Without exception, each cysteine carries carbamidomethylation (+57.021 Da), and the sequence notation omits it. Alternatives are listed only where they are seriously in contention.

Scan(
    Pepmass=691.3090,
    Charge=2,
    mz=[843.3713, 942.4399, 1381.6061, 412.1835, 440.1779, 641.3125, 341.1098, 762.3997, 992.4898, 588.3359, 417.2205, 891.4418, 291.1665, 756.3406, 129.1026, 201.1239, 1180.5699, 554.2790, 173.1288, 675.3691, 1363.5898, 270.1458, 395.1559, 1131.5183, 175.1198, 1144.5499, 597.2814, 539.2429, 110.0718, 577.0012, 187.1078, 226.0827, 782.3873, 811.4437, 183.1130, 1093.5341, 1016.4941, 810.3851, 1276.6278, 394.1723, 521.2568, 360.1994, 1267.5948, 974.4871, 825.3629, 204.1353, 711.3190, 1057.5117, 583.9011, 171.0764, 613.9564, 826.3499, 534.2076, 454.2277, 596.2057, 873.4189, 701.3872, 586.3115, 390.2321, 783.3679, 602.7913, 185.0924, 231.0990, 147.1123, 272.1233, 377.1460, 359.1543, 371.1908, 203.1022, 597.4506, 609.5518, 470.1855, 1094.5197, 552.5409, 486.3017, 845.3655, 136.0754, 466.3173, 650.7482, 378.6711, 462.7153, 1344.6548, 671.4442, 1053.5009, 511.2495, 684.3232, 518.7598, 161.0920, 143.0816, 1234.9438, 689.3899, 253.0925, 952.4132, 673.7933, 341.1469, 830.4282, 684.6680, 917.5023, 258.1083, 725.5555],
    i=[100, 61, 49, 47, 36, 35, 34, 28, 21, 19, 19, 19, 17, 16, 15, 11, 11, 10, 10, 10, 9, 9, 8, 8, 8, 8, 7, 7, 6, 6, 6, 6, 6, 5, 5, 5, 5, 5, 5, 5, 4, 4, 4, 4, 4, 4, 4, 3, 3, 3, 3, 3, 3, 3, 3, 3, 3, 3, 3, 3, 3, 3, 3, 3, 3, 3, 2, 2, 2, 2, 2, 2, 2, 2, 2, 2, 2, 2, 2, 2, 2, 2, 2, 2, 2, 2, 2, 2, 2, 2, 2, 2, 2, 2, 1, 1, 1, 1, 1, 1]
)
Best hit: [Gln->pyro-Glu]-QNDVVSDSHGGQR
Posterior probability: 99%
Mods: cyclisation to pyroglutamate on the N-terminus
Formula: C54H84N20O23
Source protein: Synaptobrevin-type vesicle transport protein, putative (Tb10.61.1380, Q387Z8)
Protein's organism: Trypanosoma brucei
Precursor neutral mass: 1380.603 Da
Order not shown by the fragments: Q1-N2, G11-Q12
Fragment ions:
| m/z | ion |
|---|---|
| 843.37 | y8 |
| 942.44 | y9 |
| 1381.61 | precursor |
| 412.18 | a4 |
| 440.18 | b4 |
| 641.31 | y6 |
| 341.11 | b3 |
| 417.22 | y4 |
| 756.34 | y7 |
| 554.28 | y5 |
| 175.12 | y1 |
| 539.24 | b5 |
| 110.07 | Imm-H |
| 187.11 | internal VS |
| 226.08 | b2 |
| 521.26 | y10++ |
| 360.20 | y3 |
| 825.36 | y8-H2O |
| 826.35 | y8-NH3 |
| 378.67 | y7++ |
| 462.72 | y9-H2O++ |
| 511.25 | a5 |

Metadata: Sample origin: Trypanosoma brucei. The digest was prepared with trypsin. Recorded on Q Exactive. Charge deconvolution was applied to those fragments whose charge was readable.